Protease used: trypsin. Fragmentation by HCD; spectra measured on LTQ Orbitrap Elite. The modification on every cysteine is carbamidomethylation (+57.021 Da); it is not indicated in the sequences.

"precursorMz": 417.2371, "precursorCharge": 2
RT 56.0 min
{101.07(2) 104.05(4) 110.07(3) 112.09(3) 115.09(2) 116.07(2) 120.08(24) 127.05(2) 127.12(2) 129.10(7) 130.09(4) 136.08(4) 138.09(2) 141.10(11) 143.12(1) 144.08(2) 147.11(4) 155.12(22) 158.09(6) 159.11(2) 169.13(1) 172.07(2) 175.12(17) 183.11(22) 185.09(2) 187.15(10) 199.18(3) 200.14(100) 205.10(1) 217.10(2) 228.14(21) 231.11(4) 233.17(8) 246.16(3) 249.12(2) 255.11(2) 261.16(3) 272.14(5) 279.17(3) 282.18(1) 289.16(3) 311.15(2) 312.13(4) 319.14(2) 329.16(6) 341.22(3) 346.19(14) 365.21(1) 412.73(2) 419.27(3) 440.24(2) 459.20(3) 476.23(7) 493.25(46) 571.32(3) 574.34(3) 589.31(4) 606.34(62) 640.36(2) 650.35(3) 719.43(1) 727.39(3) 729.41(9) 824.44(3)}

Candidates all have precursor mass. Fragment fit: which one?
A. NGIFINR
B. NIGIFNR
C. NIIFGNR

NIIFGNR, choice C. Count of matched b and y ions: 4 for A, 5 for B and 8 for C.

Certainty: very strong, 99%
Peak identities:
200.14  a2
606.34  y5
493.25  y4
120.08  imm(F)
228.14  b2
175.12  y1
346.19  y3
233.17  int IF-CO
476.23  y4-NH3
329.16  y3-NH3
158.09  y1-NH3
272.14  y2-NH3
589.31  y5-NH3
112.09  imm(R-NH3)
289.16  y2
341.22  b3
261.16  int IF
172.07  int GN
319.14  int FGN
205.10  int FG
719.43  y6